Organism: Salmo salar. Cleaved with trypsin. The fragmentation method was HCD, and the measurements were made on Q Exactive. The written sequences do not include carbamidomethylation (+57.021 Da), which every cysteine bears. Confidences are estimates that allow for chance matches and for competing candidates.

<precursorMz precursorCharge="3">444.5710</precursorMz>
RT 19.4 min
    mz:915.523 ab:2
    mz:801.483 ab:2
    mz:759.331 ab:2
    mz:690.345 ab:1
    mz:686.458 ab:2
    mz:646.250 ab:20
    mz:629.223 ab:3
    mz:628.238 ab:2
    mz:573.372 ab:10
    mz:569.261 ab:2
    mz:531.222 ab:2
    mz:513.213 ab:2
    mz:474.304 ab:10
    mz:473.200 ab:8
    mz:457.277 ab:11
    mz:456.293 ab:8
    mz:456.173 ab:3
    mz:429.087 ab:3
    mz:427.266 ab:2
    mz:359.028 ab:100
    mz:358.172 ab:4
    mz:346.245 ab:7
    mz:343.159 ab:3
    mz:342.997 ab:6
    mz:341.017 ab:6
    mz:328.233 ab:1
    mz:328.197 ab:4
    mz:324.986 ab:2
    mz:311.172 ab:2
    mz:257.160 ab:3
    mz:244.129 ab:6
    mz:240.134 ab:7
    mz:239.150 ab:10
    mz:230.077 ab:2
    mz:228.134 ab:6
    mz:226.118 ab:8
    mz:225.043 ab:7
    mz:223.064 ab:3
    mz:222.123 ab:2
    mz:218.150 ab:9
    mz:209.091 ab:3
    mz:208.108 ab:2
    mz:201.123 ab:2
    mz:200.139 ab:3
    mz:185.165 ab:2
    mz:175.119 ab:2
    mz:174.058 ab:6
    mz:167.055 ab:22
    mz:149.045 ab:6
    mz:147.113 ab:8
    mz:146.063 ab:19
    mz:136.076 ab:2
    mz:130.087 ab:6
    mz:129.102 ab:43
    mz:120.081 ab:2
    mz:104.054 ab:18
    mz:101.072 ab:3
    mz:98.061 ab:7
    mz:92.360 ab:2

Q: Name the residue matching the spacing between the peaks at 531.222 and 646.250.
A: The observed gap, 115.028, agrees with the residue mass of aspartate (D), 115.027.

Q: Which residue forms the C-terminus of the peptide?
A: Lysine [K].

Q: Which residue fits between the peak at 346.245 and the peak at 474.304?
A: The spacing of 128.059 matches glutamine (Q), whose residue mass is 128.059.

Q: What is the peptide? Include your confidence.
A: [+42.0106]-MDKNDLVQKAK
Confidence in the match: 99%

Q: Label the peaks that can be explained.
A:
* 101.072 = Q immonium
* 104.054 = M immonium
* 129.102 = y1-H2O+
* 130.087 = y1-NH3+
* 146.063 = a1+
* 147.113 = y1+
* 174.058 = b1+
* 200.139 = y2-H2O+
* 201.123 = y2-NH3+
* 209.091 = b3++
* 218.150 = y2+
* 328.197 = int QKA
* 328.233 = y3-H2O+
* 343.159 = int NDL
* 346.245 = y3+
* 358.172 = int DKN
* 427.266 = int VQKA
* 456.293 = y4-H2O+
* 457.277 = y4-NH3+
* 473.200 = int DKND
* 474.304 = y4+
* 513.213 = b4-H2O+
* 531.222 = b4+
* 573.372 = y5+
* 628.238 = b5-H2O+
* 629.223 = b5-NH3+
* 646.250 = b5+
* 686.458 = y6+
* 759.331 = b6+
* 801.483 = y7+
* 915.523 = y8+

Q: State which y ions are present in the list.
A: y1, y2, y3, y4, y5, y6, y7 and y8.

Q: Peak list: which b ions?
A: b1, b3, b4, b5 and b6.

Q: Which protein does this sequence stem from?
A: 14-3-3 protein beta/alpha-2 (LOC106566654, A0A1S3LHE4), residues 1 to 11 (not unique: other genes encoding it, 3).